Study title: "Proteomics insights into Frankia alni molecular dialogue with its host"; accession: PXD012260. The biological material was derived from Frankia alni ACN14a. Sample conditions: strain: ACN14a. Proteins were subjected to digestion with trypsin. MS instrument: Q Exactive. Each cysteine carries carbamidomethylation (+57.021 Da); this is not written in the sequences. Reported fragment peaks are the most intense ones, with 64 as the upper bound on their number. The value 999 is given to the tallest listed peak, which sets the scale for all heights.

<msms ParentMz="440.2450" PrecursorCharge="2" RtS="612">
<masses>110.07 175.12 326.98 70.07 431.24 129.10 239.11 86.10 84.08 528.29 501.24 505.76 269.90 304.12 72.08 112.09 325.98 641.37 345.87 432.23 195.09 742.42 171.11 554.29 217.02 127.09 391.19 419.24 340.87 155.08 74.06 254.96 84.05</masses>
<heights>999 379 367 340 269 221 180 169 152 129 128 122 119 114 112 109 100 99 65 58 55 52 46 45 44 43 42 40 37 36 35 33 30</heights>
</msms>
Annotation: 70.07: P immonium; 74.06: T immonium; 86.10: L/I immonium; 110.07: H immonium; 112.09: R-NH3 immonium; 127.09: internal GP-CO; 155.08: internal GP; 171.11: internal LG; 175.12: y1+; 239.11: b2+; 431.24: parent-H2O++; 528.29: y6+; 641.37: y7+; 742.42: y8+
Call: HTLGPGAAR
How sure: 0.95
Mods: none | Monoisotopic mass: 878.4722 Da | Bond coverage: 4 of 8 | Observed mass: 878.475 Da | Residues the ladder does not order: G4-A8